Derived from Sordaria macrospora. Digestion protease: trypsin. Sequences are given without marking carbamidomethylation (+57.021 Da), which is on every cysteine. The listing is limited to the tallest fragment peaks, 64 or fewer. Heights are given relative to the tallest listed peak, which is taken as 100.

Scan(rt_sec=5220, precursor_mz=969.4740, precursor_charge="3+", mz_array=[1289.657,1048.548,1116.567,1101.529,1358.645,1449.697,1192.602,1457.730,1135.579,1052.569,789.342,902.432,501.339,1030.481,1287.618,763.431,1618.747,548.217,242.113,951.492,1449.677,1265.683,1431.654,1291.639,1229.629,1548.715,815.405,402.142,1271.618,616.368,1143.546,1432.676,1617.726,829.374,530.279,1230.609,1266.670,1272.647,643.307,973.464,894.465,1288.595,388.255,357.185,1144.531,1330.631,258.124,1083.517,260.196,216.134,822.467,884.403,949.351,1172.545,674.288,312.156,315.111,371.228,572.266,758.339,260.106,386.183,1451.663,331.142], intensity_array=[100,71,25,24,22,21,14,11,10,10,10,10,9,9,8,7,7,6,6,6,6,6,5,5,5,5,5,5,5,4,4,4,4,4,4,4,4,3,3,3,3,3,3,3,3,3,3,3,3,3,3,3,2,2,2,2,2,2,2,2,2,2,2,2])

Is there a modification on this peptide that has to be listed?
Modified: yes (deamidation on N6).

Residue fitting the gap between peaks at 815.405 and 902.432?
The observed gap, 87.027, agrees with the residue mass of serine (S), 87.032.

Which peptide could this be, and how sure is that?
SKGWAN(+0.98)GLSAGAWAVCPGSPGMFDIQIK
Match probability: 95%

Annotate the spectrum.
y2 (260.196) | y3 (388.255) | y4 (501.339) | y5 (616.368) | y6 (763.431) | y7 (894.465) | y8 (951.492) | y9 (1048.548) | y10 (1135.579) | y11 (1192.602) | y12 (1289.657) | y13 (1449.677) | b2 (216.134) | b5 (530.279) | b8 (815.405) | b9 (902.432) | b10 (973.464) | b11 (1030.481) | b12 (1101.529) | b13 (1287.618) | b14 (1358.645) | b15 (1457.730) | b16 (1617.726) | y3-NH3 (371.228) | y12-NH3 (1272.647) | y13-H2O (1431.654) | y13-NH3 (1432.676) | b12-H2O (1083.517) | int. PGS (242.113) | int. WA (258.124) | int. VC (260.106) | int. CPG (315.111) | int. AVC (331.142) | int. AGAW (386.183) | int. CPGS (402.142) | int. PGMFD (548.217)

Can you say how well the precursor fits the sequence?
The calculated value is m/z 969.4703, and the resulting error is +3.8 ppm.

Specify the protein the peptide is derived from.
Uncharacterized protein (SMACR_12071, A0A8S8ZY69), residues 531 to 558.

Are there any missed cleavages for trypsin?
1; cleavage was missed after K2.